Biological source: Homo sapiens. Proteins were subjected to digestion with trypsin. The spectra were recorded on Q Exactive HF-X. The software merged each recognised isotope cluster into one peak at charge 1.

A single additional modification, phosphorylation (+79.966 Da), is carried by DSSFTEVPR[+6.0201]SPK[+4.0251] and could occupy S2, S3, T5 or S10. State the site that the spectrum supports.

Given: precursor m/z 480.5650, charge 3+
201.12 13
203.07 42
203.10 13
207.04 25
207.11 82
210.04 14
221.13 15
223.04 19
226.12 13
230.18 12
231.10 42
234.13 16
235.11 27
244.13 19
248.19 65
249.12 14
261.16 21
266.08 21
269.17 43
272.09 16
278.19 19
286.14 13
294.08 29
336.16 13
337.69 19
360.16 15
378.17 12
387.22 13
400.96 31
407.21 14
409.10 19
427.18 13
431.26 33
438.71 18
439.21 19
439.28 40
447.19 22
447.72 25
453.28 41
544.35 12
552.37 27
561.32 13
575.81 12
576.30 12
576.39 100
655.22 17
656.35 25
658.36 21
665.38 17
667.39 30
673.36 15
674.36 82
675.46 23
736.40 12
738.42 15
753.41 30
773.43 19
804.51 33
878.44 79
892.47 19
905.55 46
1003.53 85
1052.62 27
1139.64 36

It is S10, and not T5, that fits y5(2+) at 337.69, y5 at 674.36 and y6 at 773.43. S10 accounts for y5(2+) at 337.69, y5 at 674.36 and y8 at 1003.53, which S3 cannot do. Agreement with b2 at 203.07, y5 at 674.36 and y8 at 1003.53 is found for S10 but not for S2. The modified residue is S10: DSSFTEVPR[+6.0201]S[+79.9663]PK[+4.0251].

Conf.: 99%
Peak assignments:
203.07: b2
230.18: y2-H2O
248.19: y2
272.09: b3-H2O
336.16: int. SFT
337.69: y5(2+)
360.16: int. FTE-H2O
378.17: int. FTE
387.22: y6(2+)
427.18: int. PR[+6.0201]S[+79.9663]
453.28: y8-H3PO4(2+)
576.39: y5-H3PO4
656.35: y5-H2O
674.36: y5
675.46: y6-H3PO4
773.43: y6
804.51: y7-H3PO4
905.55: y8-H3PO4
1003.53: y8
1052.62: y9-H3PO4
1139.64: y10-H3PO4